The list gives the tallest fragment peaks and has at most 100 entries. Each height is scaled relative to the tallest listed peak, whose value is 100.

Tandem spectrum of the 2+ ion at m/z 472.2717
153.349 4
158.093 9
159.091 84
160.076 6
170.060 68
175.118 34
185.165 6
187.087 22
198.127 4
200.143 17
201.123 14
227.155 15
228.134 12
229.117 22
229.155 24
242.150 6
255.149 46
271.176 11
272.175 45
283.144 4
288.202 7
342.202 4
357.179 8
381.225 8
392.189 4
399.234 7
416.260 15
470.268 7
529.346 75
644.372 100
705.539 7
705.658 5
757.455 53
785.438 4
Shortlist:
* WIDIQLR - high, 99%
Modifications: none
Precursor error: +0.2 ppm
Bonds covered: 6 of 6
Protein's organism: Homo sapiens
Precursor neutral mass: 942.529 Da
Peak identities: 175.118: y(1), 288.202: y(2), 416.260: y(3), 529.346: y(4), 644.372: y(5), 757.455: y(6), 158.093: y(1)-NH3, 271.176: y(2)-NH3, 399.234: y(3)-NH3, 272.175: a(2), 201.123: int(ID-CO), 229.117: int(ID), 242.150: int(IQ), 342.202: int(IDI), 357.179: int(DIQ), 159.091: imm(W)

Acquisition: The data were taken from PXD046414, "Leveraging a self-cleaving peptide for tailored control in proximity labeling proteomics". The analysed material came from Homo sapiens. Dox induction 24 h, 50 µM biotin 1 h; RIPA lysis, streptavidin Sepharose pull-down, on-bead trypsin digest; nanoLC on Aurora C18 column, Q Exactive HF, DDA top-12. The digestion used trypsin. Mass spectrometer used: Q Exactive HF. Processing: isotope clusters collapsed and converted to charge 1; other peaks left as measured.